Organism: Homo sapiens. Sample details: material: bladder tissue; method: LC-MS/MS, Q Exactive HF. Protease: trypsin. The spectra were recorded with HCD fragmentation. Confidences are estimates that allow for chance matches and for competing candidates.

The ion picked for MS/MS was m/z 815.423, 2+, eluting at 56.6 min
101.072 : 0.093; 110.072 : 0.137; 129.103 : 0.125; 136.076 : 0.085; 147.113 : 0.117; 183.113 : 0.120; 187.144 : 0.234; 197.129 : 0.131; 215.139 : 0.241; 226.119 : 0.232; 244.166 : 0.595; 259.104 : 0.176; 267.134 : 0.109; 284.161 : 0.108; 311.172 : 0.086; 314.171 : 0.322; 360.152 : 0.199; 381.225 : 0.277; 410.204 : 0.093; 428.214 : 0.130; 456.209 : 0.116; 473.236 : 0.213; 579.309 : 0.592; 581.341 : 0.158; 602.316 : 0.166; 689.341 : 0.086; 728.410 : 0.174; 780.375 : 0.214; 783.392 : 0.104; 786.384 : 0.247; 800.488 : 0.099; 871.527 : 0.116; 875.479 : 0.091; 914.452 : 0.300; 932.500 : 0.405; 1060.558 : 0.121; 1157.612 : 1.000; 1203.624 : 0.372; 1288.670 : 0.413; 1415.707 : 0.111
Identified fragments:
y1	147.113
y2	244.166
y3	381.225
y5	581.341
y6	728.410
y7	875.479
y8	932.500
y9	1060.558
y10	1157.612
y10++	579.309
y13	1415.707
b2	215.139
b5	473.236
y1-H2O	129.103
b2-H2O	197.129
b3-H2O	284.161
b5-NH3	456.209
a2	187.144
PQ internal	226.119
SGN internal	259.104
TSGN internal	360.152
imm Q	101.072
imm H	110.072
Putative peptide: ITSGNPQGFFSIHPK, probability 99%
Molecular formula: C75H112N20O21
Matched intensity: 65%
Cleavages seen: 10 of 14
Source protein: Protocadherin Fat 1 (FAT1, Q14517)
Residues: 1178-1192
Neutral mass: 1628.831 Da
Order taken from the database: I1-T2, S3-N5, S11-I12